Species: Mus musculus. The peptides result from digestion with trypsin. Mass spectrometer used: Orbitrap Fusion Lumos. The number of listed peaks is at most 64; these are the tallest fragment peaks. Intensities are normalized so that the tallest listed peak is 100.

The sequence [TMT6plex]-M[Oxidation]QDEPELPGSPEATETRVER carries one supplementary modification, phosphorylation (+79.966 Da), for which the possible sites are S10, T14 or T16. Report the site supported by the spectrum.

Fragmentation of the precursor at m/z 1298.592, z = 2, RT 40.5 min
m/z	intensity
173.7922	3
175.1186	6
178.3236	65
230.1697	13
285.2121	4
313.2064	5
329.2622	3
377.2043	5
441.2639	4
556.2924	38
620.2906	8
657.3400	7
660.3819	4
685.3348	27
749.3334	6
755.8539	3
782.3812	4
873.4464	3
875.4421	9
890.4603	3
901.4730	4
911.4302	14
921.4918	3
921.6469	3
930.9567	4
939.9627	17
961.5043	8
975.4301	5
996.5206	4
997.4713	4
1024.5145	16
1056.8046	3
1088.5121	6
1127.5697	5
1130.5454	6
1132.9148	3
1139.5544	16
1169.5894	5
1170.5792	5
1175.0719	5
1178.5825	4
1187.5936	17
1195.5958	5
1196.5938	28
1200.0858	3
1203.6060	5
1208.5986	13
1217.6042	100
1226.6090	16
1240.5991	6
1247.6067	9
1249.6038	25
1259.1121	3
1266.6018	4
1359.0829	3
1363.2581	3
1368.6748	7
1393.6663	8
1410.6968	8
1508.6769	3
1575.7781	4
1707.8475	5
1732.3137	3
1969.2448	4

Putting the modification on S10 matches y7 at 890.4603, y8 at 961.5043 and y10 at 1187.5936; putting it on T14 does not. Looking at y5 at 660.3819, y8 at 961.5043 and y10 at 1187.5936, the match is with S10, not with T16. S10 is the site: [TMT6plex]-M[Oxidation]QDEPELPGS[Phospho]PEATETRVER.

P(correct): 0.99
Fragment assignments:
556.2924,b3-CH4SO
685.3348,b4-CH4SO
1249.6038,parent-H3PO4(2+)
1187.5936,y10
939.9627,y17-H3PO4(2+)
1024.5145,b7-CH4SO
911.4302,b6-CH4SO
230.1697,tag ion
875.4421,y16-H3PO4(2+)
961.5043,y8
620.2906,b3
1410.6968,y13-H3PO4
749.3334,b4
1088.5121,b7
175.1186,y1
377.2043,b1
1170.5792,y10-NH3
1169.5894,y10-H2O
975.4301,b6
997.4713,y18-H3PO4(2+)
441.2639,b2-CH4SO
660.3819,y5
1266.6018,parent-CH4SO(2+)
1178.5825,b9-CH4SO
1508.6769,y13
890.4603,y7
873.4464,y7-NH3